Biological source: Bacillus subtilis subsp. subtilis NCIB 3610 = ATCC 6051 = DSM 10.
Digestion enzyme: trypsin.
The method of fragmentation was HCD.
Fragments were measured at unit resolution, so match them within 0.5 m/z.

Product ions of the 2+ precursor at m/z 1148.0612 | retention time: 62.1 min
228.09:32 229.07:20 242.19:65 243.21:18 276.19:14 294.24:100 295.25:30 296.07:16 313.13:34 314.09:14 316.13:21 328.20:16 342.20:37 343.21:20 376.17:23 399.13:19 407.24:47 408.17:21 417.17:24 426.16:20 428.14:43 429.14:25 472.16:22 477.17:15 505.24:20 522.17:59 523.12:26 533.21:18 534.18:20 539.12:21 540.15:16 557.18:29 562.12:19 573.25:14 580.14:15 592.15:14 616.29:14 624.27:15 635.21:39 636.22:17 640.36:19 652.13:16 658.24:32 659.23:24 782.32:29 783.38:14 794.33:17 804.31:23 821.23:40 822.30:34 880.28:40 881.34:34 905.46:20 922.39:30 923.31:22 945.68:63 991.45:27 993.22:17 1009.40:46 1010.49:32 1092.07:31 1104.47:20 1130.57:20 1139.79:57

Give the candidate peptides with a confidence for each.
{"LKADETYTSPEDYFLDIFK": 0.99}

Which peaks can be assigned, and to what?
242.19 [b2] | 294.24 [y2] | 313.13 [b3] | 407.24 [y3] | 428.14 [b4] | 505.24 [y4-NH3 or b9++] | 522.17 [y4] | 523.12 [y4 isotope] | 539.12 [b5-H2O] | 557.18 [b5] | 635.21 [y5] | 636.22 [y5 isotope] | 658.24 [b6] | 782.32 [y6] | 783.38 [y6 isotope] | 804.31 [b7-NH3] | 821.23 [b7] | 922.39 [b8] | 923.31 [b8 isotope] | 991.45 [b9-H2O] | 1009.40 [b9] | 1010.49 [b9 isotope] | 1139.79 [prec-NH3++]